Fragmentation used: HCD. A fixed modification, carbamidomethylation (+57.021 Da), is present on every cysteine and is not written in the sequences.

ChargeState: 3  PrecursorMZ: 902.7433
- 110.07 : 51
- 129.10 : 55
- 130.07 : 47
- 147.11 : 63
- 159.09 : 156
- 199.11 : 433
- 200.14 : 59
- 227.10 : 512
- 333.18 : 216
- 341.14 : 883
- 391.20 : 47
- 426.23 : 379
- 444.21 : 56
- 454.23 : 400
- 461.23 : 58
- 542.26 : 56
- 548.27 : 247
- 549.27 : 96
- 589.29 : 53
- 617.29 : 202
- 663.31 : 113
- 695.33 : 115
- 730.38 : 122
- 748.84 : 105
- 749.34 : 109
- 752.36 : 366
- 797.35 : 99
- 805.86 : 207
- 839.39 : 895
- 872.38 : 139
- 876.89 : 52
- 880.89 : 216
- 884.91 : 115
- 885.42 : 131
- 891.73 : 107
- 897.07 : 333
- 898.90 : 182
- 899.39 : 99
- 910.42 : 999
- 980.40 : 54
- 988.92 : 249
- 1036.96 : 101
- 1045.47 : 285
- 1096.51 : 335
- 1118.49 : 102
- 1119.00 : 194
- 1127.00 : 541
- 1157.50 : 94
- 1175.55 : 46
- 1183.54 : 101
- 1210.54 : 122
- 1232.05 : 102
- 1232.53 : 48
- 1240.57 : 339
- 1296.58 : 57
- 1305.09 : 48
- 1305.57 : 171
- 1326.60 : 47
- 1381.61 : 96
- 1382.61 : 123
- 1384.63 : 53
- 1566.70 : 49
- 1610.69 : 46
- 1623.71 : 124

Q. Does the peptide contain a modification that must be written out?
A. The answer is no.

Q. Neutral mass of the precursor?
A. The value is 2705.208 Da, the product of (m/z − 1.00728) and 3.

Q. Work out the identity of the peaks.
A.
- y1, 147.11
- y3, 333.18
- y4, 461.23
- y5, 548.27
- y6, 695.33
- y7, 752.36
- y8, 839.39
- y9, 910.42
- y10, 1096.51
- y11, 1210.54
- y13, 1381.61
- y16, 1566.70
- y17, 1623.71
- y18^2, 880.89
- y20^2, 988.92
- y21^2, 1045.47
- y22^2, 1127.00
- y23^2, 1183.54
- y24^2, 1240.57
- y25^2, 1305.09
- b2, 227.10
- b3, 341.14
- b4, 454.23
- b5, 617.29
- b6, 730.38
- b9^2, 542.26
- b13^2, 663.31
- b15^2, 748.84
- b16^2, 805.86
- b17^2, 898.90
- y1-H2O, 129.10
- y4-NH3, 444.21
- y18-NH3^2, 872.38
- y20-NH3^2, 980.40
- y21-NH3^2, 1036.96
- y22-NH3^2, 1118.49
- y24-NH3^2, 1232.05
- y25-NH3^2, 1296.58
- b16-NH3^2, 797.35
- a2, 199.11
- a4, 426.23
- a5, 589.29
- precursor-NH3^3, 897.07
- int NIY, 391.20
- imm. H, 110.07
- imm. W, 159.09
- b15^2 isotope, 749.34
- y22-NH3^2 isotope, 1119.00
- y13 isotope, 1382.61

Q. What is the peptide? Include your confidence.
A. PENIYLSEHGGGAGNNWASGFSQGEK (firm)

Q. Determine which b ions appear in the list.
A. b2, b3, b4, b5, b6, b9, b13, b15, b16 and b17.

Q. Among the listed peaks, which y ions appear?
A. y1, y3, y4, y5, y6, y7, y8, y9, y10, y11, y13, y16, y17, y18, y20, y21, y22, y23, y24 and y25.

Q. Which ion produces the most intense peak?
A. m/z 910.42 is labelled y9, which refers to the last 9 residues (ASGFSQGEK), charge 1+.